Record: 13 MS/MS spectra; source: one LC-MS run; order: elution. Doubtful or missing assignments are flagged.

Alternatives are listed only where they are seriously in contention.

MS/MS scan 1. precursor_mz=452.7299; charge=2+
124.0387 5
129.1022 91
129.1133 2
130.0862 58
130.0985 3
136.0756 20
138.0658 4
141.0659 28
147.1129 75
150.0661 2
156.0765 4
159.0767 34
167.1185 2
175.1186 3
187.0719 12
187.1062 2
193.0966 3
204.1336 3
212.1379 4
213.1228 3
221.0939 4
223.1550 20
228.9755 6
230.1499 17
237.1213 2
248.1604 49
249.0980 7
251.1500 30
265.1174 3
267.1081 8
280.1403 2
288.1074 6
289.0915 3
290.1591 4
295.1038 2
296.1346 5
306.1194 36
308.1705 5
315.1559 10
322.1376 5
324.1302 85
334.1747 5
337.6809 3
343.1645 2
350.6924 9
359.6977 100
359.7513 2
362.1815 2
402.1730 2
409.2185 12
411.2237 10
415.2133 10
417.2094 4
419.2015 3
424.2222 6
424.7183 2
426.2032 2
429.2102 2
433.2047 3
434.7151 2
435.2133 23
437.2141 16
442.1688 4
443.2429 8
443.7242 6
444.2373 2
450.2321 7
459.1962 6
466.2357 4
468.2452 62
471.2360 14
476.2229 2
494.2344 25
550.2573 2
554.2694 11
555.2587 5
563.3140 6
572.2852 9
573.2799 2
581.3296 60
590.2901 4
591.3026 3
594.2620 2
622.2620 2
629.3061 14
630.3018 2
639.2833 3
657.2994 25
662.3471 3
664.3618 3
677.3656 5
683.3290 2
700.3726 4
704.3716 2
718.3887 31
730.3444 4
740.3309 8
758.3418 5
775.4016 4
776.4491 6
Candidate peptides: {"GEHLGYTK": "very high"}
PTMs: none; Calculated mass: 903.4450 Da; Neutral mass: 903.445 Da; Residues whose order the peaks leave open: none
Ions assigned:
- 147.1129: y1
- 248.1604: y2
- 411.2237: y3
- 468.2452: y4
- 581.3296: y5
- 718.3887: y6
- 359.6977: y6^2
- 424.2222: y7^2
- 187.0719: b2
- 324.1302: b3
- 437.2141: b4
- 494.2344: b5
- 657.2994: b6
- 758.3418: b7
- 129.1022: y1-18
- 130.0862: y1-17
- 230.1499: y2-18
- 450.2321: y4-18
- 563.3140: y5-18
- 700.3726: y6-18
- 350.6924: y6-18^2
- 415.2133: y7-18^2
- 306.1194: b3-18
- 419.2015: b4-18
- 476.2229: b5-18
- 639.2833: b6-18
- 740.3309: b7-18
- 159.0767: a2
- 296.1346: a3
- 409.2185: a4
- 629.3061: a6
- 443.7242: precursor-18^2
- 193.0966: internal GY-28
- 221.0939: internal GY
- 223.1550: internal HL-28
- 237.1213: internal YT-28
- 249.0980: internal EH-18
- 251.1500: internal HL
- 265.1174: internal YT
- 267.1081: internal EH
- 308.1705: internal HLG
- 322.1376: internal GYT
- 334.1747: internal LGY
- 471.2360: internal HLGY
- 136.0756: imm. Y

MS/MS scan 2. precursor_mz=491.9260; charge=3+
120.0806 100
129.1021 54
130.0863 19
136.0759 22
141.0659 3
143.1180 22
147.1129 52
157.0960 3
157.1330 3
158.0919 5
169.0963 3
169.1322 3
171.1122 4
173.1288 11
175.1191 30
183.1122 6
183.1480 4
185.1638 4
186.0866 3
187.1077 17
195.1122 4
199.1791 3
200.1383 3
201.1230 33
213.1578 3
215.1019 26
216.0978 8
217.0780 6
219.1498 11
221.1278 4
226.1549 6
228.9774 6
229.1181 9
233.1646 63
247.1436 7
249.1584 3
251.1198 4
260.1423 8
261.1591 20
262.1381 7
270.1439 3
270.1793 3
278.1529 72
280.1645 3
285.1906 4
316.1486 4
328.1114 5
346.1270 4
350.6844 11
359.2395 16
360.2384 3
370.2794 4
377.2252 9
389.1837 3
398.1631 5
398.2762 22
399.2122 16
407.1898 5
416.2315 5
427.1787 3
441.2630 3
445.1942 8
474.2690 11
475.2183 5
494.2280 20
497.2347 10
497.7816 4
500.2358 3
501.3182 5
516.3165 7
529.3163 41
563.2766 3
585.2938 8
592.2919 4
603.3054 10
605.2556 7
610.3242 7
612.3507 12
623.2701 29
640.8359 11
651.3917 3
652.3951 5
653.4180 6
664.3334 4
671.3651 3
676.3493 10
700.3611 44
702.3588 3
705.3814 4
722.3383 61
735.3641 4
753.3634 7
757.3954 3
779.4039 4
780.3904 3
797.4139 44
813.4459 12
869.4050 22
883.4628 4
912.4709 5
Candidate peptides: {"KGVIMM[Oxidation]PPEDALR picked at isotope +1": "very high"}
PTMs: oxidation on M6; Calculated mass: 1471.7527 Da; Neutral mass: 1472.756 Da (M+1 peak); Residues whose order the peaks leave open: K1-V3, A11-L12
Ions assigned:
- 175.1191: y1
- 359.2395: y3
- 474.2690: y4
- 603.3054: y5
- 700.3611: y6
- 350.6844: y6^2
- 797.4139: y7
- 399.2122: y7^2
- 285.1906: b3
- 398.2762: b4
- 529.3163: b5
- 676.3493: b6
- 158.0919: y1-17
- 585.2938: y5-18
- 779.4039: y7-18
- 780.3904: y7-17
- 169.0963: b2-17
- 612.3507: b6-64
- 370.2794: a4
- 501.3182: a5
- 270.1793: internal GVI

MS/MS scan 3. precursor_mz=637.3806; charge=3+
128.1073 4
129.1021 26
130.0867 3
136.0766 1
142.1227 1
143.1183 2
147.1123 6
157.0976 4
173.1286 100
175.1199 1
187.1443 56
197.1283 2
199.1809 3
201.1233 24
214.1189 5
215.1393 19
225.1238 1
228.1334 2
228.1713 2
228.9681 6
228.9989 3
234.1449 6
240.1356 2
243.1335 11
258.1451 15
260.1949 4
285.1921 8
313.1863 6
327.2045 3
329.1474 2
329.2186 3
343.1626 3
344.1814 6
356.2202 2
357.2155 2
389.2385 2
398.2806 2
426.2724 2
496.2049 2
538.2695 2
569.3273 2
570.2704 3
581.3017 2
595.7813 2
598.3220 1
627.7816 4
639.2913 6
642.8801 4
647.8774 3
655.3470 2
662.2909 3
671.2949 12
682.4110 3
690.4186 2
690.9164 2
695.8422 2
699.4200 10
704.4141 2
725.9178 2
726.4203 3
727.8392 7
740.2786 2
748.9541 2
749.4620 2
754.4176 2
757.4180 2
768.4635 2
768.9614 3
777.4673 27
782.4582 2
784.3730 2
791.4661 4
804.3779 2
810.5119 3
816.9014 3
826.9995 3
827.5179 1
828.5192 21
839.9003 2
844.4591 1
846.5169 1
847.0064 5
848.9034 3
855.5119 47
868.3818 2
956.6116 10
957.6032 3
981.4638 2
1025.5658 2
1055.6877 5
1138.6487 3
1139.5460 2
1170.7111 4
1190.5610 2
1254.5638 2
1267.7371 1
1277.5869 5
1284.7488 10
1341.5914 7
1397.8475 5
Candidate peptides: {"TVGVGVINDVKPSK[Methyl]IEIK": "moderate"}
Neutral mass: 1909.120 Da
Ions assigned:
- 147.1123: y1
- 260.1949: y2
- 389.2385: y3
- 828.5192: y7
- 956.6116: y8
- 1055.6877: y9
- 1170.7111: y10
- 1284.7488: y11
- 642.8801: y11^2
- 1397.8475: y12
- 699.4200: y12^2
- 748.9541: y13^2
- 777.4673: y14^2
- 826.9995: y15^2
- 855.5119: y16^2
- 201.1233: b2
- 258.1451: b3
- 357.2155: b4
- 129.1021: y1-18
- 130.0867: y1-17
- 810.5119: y7-18
- 1267.7371: y11-17
- 690.4186: y12-18^2
- 690.9164: y12-17^2
- 768.4635: y14-18^2
- 768.9614: y14-17^2
- 846.5169: y16-18^2
- 847.0064: y16-17^2
- 240.1356: b3-18
- 173.1286: a2
- 329.2186: a4
- 157.0976: internal VG
- 214.1189: internal GVG
- 215.1393: internal IE-28
- 225.1238: internal IE-18
- 228.1334: internal IN
- 228.1713: internal VK
- 243.1335: internal IE
- 313.1863: internal KPS
- 327.2045: internal VIN
- 329.1474: internal NDV
- 343.1626: internal IND
- 356.2202: internal IEI
- 569.3273: internal PSK[Methyl]IE
- 682.4110: internal PSK[Methyl]IEI
- 749.4620: y13^2 M+1

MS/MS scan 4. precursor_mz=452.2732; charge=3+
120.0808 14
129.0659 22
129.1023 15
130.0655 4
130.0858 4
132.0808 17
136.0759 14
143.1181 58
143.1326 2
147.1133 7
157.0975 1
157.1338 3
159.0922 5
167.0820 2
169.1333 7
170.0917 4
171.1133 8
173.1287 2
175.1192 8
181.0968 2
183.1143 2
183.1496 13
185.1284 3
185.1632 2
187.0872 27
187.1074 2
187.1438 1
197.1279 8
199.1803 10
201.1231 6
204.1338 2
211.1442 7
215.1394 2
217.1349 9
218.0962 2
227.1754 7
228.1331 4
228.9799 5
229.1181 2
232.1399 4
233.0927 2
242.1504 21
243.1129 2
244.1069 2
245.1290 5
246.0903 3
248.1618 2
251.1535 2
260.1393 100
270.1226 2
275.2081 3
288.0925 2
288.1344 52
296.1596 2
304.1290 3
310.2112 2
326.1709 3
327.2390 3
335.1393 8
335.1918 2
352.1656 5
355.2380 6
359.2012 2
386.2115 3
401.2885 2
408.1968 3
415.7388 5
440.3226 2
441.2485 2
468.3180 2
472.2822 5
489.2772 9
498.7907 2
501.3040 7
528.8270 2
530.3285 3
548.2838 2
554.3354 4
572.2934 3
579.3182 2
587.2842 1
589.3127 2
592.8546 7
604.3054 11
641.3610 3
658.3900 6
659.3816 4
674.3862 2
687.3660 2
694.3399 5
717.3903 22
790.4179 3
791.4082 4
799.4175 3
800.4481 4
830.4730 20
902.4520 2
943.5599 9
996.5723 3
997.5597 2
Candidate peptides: unassigned
Neutral mass: 1353.798 Da

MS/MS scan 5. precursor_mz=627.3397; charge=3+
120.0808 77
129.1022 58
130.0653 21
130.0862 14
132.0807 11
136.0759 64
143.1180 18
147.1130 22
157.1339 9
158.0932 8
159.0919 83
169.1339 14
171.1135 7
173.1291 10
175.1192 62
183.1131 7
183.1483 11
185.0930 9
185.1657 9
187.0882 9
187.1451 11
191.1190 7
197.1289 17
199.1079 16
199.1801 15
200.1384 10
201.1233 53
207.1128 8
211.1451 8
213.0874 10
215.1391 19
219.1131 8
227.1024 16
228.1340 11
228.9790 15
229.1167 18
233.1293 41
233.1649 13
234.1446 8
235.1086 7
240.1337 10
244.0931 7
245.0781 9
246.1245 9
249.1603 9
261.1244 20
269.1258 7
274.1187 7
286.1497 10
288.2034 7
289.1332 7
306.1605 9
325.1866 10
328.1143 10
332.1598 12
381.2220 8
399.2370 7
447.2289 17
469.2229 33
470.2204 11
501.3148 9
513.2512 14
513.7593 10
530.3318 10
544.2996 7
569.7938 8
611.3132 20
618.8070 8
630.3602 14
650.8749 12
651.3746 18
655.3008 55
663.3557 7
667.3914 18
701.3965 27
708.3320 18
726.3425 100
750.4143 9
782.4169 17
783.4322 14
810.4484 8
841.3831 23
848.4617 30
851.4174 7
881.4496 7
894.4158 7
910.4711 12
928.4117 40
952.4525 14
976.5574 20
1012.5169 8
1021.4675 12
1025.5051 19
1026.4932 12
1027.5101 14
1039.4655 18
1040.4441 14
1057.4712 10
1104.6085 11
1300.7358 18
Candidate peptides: {"PYAFTPVQKFAEVVGAR": "very high"}
PTMs: none; Calculated mass: 1878.9992 Da; Neutral mass: 1878.997 Da; Residues whose order the peaks leave open: P1-Y2, F4-T5, P6-V7, V13-A16
Ions assigned:
- 175.1192: y1
- 501.3148: y5
- 630.3602: y6
- 701.3965: y7
- 848.4617: y8
- 976.5574: y9
- 1104.6085: y10
- 1300.7358: y12
- 650.8749: y12^2
- 810.4484: y15^2
- 261.1244: b2
- 332.1598: b3
- 158.0932: y1-17
- 286.1497: y3-17
- 544.2996: y10-17^2
- 233.1293: a2
- 228.1340: internal VGA
- 325.1866: internal PVQ
- 120.0808: imm. F
- 136.0759: imm. Y
- 651.3746: y12^2 M+1

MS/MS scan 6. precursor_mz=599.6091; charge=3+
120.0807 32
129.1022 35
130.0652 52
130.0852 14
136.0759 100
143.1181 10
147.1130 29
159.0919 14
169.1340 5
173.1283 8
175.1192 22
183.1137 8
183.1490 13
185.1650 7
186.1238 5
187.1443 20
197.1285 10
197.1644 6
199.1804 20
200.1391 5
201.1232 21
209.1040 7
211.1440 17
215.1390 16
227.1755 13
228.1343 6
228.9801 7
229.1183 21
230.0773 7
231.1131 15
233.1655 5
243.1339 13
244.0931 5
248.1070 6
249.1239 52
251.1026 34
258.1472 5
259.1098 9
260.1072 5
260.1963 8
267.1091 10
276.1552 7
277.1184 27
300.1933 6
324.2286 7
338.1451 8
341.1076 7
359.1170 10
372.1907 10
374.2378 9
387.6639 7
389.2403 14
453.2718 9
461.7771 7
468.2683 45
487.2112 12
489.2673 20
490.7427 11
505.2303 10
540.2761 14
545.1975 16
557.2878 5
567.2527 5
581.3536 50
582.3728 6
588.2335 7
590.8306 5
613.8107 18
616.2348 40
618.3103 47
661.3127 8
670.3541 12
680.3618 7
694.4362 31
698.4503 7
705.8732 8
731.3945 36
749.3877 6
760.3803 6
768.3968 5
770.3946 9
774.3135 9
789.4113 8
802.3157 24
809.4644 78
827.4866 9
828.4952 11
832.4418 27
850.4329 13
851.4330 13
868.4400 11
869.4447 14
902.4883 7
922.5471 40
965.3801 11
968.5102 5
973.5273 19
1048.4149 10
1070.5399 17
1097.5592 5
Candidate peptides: {"DYEHAWYTLEN[Deamidated]NLK": "high", "DYEHAWYTLENN[Deamidated]LK": "very low"}
PTMs: deamidation on N11; Calculated mass: 1795.8053 Da; Neutral mass: 1795.805 Da; Residues whose order the peaks leave open: D1-H4
Ions assigned (top candidate):
- 147.1130: y1
- 260.1963: y2
- 374.2378: y3
- 489.2673: y4
- 618.3103: y5
- 731.3945: y6
- 832.4418: y7
- 545.1975: b4
- 616.2348: b5
- 802.3157: b6
- 965.3801: b7
- 129.1022: y1-18
- 130.0852: y1-17
- 1048.4149: b8-18
- 251.1026: a2
- 338.1451: internal EHA
- 341.1076: internal EN[Deamidated]N-18
- 359.1170: internal EN[Deamidated]N
- 136.0759: imm. Y
- 159.0919: imm. W

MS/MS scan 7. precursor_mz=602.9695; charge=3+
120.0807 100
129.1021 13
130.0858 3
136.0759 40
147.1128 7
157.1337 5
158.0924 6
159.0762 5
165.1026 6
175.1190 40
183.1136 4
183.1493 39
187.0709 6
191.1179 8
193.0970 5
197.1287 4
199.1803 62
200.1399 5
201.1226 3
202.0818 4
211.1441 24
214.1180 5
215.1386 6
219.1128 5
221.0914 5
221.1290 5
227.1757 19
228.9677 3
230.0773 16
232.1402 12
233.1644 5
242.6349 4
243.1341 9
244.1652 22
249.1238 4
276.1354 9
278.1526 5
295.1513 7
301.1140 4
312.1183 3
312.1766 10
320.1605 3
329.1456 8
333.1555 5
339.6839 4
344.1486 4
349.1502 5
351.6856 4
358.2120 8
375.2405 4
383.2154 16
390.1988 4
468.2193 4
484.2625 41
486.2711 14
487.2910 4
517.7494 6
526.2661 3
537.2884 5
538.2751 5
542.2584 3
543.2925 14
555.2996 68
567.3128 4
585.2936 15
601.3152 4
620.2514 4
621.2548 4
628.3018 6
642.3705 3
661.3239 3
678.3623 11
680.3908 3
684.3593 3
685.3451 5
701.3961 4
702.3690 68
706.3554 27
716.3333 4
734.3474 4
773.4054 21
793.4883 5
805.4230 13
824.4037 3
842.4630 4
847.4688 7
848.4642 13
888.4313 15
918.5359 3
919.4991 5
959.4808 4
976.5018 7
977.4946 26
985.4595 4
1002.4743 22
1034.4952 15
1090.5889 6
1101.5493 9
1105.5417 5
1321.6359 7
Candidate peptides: {"PLFQGYVNDAFATAHR": "very high"}
PTMs: none; Calculated mass: 1805.8849 Da; Neutral mass: 1805.887 Da; Residues whose order the peaks leave open: P1-L2
Ions assigned:
- 175.1190: y1
- 312.1766: y2
- 383.2154: y3
- 484.2625: y4
- 242.6349: y4^2
- 555.2996: y5
- 278.1526: y5^2
- 702.3690: y6
- 351.6856: y6^2
- 773.4054: y7
- 888.4313: y8
- 1002.4743: y9
- 1101.5493: y10
- 1321.6359: y12
- 661.3239: y12^2
- 211.1441: b2
- 358.2120: b3
- 486.2711: b4
- 543.2925: b5
- 706.3554: b6
- 805.4230: b7
- 1034.4952: b9
- 158.0924: y1-17
- 295.1513: y2-17
- 537.2884: y5-18
- 538.2751: y5-17
- 684.3593: y6-18
- 685.3451: y6-17
- 526.2661: b5-17
- 183.1493: a2
- 678.3623: a6
- 159.0762: internal DA-28
- 187.0709: internal DA
- 191.1179: internal AF-28
- 193.0970: internal GY-28
- 202.0818: internal ND-28
- 214.1180: internal VN
- 219.1128: internal AF
- 221.0914: internal GY
- 230.0773: internal ND
- 276.1354: internal FQ
- 301.1140: internal NDA
- 320.1605: internal GYV
- 329.1456: internal VND
- 333.1555: internal FQG
- 349.1502: internal QGY
- 120.0807: imm. F
- 136.0759: imm. Y

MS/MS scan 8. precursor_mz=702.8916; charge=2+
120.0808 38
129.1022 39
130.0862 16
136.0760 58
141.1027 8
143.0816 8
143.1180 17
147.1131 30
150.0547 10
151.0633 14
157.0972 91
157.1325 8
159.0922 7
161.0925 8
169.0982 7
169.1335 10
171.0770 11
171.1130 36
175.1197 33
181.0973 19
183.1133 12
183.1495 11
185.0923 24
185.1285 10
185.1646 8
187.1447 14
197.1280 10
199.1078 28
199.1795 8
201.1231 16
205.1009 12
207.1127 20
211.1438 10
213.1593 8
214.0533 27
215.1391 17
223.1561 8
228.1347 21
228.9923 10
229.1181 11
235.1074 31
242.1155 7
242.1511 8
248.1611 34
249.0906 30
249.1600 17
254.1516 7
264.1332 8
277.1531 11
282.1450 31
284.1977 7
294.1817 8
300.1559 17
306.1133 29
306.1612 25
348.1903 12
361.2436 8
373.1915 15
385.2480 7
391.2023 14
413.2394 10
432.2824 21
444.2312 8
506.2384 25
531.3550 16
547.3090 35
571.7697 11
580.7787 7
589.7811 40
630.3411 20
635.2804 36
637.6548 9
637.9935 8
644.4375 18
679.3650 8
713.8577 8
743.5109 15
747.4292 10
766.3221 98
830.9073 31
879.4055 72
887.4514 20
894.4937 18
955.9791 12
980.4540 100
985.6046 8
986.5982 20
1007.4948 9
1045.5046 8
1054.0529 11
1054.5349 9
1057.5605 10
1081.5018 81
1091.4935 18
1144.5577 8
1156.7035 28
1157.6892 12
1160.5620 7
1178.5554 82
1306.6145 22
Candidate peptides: {"TM[Oxidation]GLN[Deamidated]QVIVAITK": "low", "TM[Oxidation]GLNQ[Deamidated]VIVAITK": "very low"}
Neutral mass: 1403.769 Da
Ions assigned (top candidate):
- 147.1131: y1
- 248.1611: y2
- 361.2436: y3
- 432.2824: y4
- 531.3550: y5
- 644.4375: y6
- 743.5109: y7
- 986.5982: y9
- 1156.7035: y11
- 249.0906: b2
- 306.1133: b3
- 129.1022: y1-18
- 130.0862: y1-17
- 185.0923: b2-64
- 242.1155: b3-64

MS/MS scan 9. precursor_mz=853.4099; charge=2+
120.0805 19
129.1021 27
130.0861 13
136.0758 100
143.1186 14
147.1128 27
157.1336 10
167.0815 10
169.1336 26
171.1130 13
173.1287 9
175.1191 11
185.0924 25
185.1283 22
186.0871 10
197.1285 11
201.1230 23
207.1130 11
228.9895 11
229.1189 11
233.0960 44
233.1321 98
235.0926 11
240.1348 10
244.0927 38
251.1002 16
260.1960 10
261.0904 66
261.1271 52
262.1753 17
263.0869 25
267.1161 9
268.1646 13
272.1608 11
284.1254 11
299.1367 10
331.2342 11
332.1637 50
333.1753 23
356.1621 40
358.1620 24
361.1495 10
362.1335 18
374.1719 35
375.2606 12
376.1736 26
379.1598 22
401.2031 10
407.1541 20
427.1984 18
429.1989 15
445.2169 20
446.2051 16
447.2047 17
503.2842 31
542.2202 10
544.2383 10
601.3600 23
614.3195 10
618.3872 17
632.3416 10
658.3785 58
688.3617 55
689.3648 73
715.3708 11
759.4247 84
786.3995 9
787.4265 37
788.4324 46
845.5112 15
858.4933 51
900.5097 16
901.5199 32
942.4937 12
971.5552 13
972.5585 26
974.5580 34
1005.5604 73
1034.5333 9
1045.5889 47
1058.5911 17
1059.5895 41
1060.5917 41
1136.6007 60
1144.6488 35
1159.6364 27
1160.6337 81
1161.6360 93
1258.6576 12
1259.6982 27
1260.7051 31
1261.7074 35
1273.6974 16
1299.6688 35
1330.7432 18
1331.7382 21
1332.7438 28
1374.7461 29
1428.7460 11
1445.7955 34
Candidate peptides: no confident match
Neutral mass: 1704.805 Da

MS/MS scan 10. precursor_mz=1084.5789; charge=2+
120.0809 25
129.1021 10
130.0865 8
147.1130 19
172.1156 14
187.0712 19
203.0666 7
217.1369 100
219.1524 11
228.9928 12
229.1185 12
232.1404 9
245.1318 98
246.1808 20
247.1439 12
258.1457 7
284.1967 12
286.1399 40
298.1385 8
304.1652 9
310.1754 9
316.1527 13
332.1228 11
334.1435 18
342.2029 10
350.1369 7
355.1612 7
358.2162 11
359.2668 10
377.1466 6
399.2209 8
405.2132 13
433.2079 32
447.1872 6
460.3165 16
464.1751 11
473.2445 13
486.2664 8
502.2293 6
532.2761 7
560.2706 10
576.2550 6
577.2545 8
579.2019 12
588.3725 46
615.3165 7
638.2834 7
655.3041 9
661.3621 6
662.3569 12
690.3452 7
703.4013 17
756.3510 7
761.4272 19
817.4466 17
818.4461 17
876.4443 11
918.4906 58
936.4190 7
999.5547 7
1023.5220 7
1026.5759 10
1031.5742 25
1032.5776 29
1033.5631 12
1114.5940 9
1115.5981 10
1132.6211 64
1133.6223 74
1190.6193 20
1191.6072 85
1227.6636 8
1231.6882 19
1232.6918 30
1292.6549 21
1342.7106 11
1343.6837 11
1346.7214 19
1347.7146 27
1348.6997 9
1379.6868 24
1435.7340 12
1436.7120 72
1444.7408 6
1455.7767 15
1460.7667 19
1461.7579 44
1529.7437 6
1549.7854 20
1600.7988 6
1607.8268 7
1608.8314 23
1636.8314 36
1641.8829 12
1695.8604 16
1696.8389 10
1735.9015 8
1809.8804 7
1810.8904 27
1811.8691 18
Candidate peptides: {"GEVIQSVIDLDTFK[Methyl]DAIYK": "very low", "GEVIQSVIDLDTFKD[Methyl]AIYK": "very low"}
Neutral mass: 2167.143 Da
Ions assigned (top candidate):
- 147.1130: y1
- 310.1754: y2
- 999.5547: y8
- 1114.5940: y9
- 1227.6636: y10
- 1342.7106: y11
- 1455.7767: y12
- 1641.8829: y14
- 187.0712: b2
- 286.1399: b3
- 399.2209: b4
- 129.1021: y1-18
- 130.0865: y1-17
- 258.1457: a3
- 120.0809: imm. F
- 1115.5981: y9 M+1

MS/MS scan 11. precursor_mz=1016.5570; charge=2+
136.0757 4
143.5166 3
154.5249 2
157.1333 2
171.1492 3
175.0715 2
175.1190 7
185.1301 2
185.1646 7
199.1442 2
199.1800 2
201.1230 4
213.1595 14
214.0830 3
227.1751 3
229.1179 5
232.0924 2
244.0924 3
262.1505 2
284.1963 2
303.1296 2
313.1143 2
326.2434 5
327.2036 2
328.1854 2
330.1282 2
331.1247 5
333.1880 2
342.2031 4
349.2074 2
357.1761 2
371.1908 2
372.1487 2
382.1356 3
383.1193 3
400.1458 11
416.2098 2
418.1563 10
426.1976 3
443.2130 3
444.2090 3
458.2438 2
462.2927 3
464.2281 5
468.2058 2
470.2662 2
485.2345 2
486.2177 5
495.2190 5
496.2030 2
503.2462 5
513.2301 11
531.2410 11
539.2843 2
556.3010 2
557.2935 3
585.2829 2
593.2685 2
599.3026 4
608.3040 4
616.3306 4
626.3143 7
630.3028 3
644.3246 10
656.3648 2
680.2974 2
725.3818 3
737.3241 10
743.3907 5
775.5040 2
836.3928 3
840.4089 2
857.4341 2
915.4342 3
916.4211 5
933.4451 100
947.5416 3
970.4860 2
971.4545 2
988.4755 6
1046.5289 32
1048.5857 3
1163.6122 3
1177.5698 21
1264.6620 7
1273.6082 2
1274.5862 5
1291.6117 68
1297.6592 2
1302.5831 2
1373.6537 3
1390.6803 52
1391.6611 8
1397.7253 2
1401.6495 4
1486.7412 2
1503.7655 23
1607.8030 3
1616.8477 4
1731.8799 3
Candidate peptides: none found
Neutral mass: 2031.099 Da

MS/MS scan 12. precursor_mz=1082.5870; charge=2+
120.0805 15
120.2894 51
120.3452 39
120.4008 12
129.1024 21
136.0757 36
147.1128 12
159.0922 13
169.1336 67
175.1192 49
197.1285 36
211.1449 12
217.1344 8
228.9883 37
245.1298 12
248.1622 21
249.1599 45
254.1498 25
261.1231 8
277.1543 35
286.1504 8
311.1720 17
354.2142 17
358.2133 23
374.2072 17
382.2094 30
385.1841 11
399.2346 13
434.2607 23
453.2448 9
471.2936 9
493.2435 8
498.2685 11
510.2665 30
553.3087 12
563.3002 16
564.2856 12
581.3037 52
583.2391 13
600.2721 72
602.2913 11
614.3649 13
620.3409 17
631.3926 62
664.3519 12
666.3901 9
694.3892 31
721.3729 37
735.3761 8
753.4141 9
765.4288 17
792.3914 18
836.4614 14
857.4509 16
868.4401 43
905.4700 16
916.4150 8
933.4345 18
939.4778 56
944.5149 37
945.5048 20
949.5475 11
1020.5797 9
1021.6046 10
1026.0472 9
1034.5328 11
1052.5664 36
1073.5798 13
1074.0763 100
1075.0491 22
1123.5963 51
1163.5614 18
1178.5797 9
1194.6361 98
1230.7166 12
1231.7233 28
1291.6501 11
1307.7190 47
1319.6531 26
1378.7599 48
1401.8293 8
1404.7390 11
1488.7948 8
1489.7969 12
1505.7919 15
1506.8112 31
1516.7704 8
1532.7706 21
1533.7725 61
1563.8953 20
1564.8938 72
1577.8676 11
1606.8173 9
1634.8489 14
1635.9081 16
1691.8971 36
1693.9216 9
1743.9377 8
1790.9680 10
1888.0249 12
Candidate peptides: {"REAQDYGLPFIIEPLFVR picked at isotope +1": "moderate"}
Neutral mass: 2163.159 Da (M+1 peak)
Ions assigned:
- 175.1192: y1
- 631.3926: y5
- 1230.7166: y10
- 1563.8953: y13
- 286.1504: b2
- 600.2721: b5
- 933.4345: b8
- 1532.7706: b13
- 945.5048: b16^2
- 614.3649: y5-17
- 583.2391: b5-17
- 916.4150: b8-17
- 1073.5798: precursor-17^2
- 120.0805: imm. F
- 136.0757: imm. Y
- 1074.0763: precursor-17^2 M+1
- 1231.7233: y10 M+1
- 1533.7725: b13 M+1
- 1564.8938: y13 M+1

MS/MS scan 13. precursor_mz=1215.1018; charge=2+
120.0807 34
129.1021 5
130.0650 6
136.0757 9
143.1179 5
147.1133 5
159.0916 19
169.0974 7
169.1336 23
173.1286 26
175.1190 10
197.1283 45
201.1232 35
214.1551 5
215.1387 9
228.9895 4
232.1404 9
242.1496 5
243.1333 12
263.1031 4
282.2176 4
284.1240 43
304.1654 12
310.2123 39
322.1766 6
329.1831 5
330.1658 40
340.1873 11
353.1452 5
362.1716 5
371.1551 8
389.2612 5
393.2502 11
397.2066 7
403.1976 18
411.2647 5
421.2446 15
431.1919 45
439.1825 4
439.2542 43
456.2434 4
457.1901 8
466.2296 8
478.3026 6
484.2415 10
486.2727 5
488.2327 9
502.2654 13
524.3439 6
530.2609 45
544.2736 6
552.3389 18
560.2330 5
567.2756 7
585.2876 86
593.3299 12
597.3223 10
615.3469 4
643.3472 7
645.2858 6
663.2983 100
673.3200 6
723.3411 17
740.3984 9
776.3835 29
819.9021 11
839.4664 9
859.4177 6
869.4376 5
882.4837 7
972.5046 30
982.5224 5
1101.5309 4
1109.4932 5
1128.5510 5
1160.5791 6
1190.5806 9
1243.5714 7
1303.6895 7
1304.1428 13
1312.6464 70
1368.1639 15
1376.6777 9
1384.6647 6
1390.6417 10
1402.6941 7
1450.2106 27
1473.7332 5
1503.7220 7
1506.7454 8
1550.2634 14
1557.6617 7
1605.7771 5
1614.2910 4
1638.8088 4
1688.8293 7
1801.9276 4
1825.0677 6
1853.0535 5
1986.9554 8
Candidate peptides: unassigned
Neutral mass: 2428.189 Da

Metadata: The sample: organism: Metallosphaera javensis; material: whole cells; treatment: none (host monoculture). Peptides were generated by digestion with trypsin. Setup: Orbitrap Exploris 480, HCD.